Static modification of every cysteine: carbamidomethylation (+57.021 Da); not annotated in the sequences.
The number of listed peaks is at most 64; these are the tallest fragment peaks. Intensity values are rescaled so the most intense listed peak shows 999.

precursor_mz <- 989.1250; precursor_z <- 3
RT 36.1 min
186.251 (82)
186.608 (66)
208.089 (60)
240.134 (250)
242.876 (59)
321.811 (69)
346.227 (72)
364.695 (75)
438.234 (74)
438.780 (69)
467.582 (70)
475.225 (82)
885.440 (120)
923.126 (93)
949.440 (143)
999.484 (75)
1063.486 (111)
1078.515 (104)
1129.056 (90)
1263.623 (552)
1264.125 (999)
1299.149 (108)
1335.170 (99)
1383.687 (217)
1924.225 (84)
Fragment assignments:
949.440  y(9)+
475.225  y(9)++
1063.486  y(10)+ +N
885.440  y(9)-CH4SO+
999.484  y(10)-CH4SO+
Interpretation: VSSSDAELSNNHVASTGFVNPIDM[Oxidation]TGGSR 60%; alternatively something else 40%
Neutral mass: 2964.353 Da

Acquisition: The analysed material came from Thermochaetoides thermophila. Experimental condition: material: purified mitochondrial complex I. Digestion: trypsin. The instrument in this experiment was Orbitrap Fusion Lumos; ions were fragmented by HCD.